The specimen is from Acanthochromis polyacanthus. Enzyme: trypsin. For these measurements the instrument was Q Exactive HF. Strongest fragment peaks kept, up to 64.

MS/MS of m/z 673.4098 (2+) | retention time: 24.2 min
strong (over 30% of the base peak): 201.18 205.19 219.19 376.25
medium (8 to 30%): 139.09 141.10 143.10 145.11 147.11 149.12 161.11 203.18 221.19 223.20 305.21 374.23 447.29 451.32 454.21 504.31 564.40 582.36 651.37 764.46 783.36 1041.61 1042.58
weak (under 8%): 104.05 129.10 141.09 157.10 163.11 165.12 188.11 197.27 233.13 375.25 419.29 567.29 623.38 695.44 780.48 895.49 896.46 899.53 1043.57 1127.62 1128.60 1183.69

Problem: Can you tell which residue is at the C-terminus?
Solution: K, that is, lysine.

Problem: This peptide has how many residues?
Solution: Residues: 7.

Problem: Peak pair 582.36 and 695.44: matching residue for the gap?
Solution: The residue mass of leucine or isoleucine (L/I) is 113.08, which matches the gap of 113.08.

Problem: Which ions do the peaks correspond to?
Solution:
104.05,M immonium
305.21,intact tag
376.25,b1
419.29,a2
447.29,b2
451.32,y1
504.31,b3
582.36,y2
623.38,a4
651.37,b4
695.44,y3
764.46,b5
895.49,b6
899.53,y5

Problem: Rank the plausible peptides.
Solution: [iTRAQ8plex]-AAGFLMK[iTRAQ8plex] (0.99)

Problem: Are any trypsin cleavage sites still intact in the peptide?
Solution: No missed sites.

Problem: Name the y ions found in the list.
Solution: y1, y2, y3 and y5.

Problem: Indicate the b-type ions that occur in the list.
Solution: b1, b2, b3, b4, b5 and b6.